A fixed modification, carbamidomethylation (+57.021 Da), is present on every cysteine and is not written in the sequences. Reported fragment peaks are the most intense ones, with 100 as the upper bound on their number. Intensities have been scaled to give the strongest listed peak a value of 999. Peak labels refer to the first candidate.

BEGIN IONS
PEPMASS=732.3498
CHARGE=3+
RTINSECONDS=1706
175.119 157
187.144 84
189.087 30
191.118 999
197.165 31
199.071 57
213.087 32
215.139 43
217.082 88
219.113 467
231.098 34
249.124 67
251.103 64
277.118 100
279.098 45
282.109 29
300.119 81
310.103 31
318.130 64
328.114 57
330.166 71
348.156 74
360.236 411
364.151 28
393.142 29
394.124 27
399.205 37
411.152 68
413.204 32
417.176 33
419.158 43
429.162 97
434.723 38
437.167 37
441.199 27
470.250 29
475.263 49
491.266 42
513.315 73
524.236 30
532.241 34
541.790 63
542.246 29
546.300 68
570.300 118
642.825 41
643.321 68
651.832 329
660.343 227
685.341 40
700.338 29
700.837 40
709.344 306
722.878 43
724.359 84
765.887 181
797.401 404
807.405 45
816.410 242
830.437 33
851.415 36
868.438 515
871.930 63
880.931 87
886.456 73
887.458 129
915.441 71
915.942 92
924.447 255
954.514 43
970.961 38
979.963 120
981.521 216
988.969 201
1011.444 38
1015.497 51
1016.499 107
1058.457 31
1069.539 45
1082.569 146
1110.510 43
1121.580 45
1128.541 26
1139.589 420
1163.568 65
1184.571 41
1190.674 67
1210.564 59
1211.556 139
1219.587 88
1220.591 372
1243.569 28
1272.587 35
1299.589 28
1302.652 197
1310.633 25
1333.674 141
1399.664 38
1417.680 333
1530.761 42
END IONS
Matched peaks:
mz,ion
175.119,y1+ +R
360.236,y3+ +GK
475.263,y4+ +D
546.300,y5+ +A
660.343,y6+ +N
797.401,y7+ +H
399.205,y7++
868.438,y8+ +A
434.723,y8++
981.521,y9+ +I
491.266,y9++
1082.569,y10+ +T
541.790,y10++
1139.589,y11+ +G
570.300,y11++
1302.652,y12+ +Y
651.832,y12++
1417.680,y13+ +D
709.344,y13++
1530.761,y14+ +I
765.887,y14++
816.410,y15++ +T
880.931,y16++ +E
924.447,y17++ +S
988.969,y18++ +E
219.113,b2+ +AF
348.156,b3+ +E
643.321,y6-NH3+
851.415,y8-NH3+
1121.580,y11-H2O+
642.825,y12-H2O++
1399.664,y13-H2O+
700.338,y13-H2O++
700.837,y13-NH3++
807.405,y15-H2O++
871.930,y16-H2O++
915.441,y17-H2O++
915.942,y17-NH3++
979.963,y18-H2O++
417.176,b4-H2O+
191.118,a2+
187.144,int. TI-CO
189.087,int. ES-CO
199.071,int. ES-H2O
213.087,int. ET-H2O
215.139,int. TI
217.082,int. ES
231.098,int. ET
249.124,int. FE-CO
251.103,int. DY-CO
277.118,int. FE
279.098,int. DY
300.119,int. SET-H2O
318.130,int. SET
330.166,int. TID
364.151,int. FES
437.167,int. DYGT
Match: AFESETIDYGTIAHNADGKR (99%)
Mods: none; Chemical formula: C94H143N27O34; Monoisotopic mass: 2194.0291 Da; Mass error: -0.7 ppm; Explained intensity: 76%; Backbone bonds with an ion: 17 of 19; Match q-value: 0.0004; Protein: DUF1573 domain-containing protein (Fjoh_1722, A5FJ62); Position in protein: 42-61; Species: Flavobacterium johnsoniae; Precursor neutral mass: 2194.028 Da; Cleavage: one end was not made by the enzyme; Order not fixed by the main ion series: A1-F2, G18-K19

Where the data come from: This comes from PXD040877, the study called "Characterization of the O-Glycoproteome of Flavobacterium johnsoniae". The sample material stems from Flavobacterium johnsoniae UW101. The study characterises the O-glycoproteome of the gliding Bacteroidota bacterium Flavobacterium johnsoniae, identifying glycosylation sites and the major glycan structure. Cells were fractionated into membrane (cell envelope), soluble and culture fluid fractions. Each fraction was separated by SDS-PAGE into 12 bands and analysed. Sample details: strain: UW101; extract: SDS-PAGE gel bands, trypsin digest. Digestion protease: trypsin. MS instrument: Orbitrap Fusion Lumos.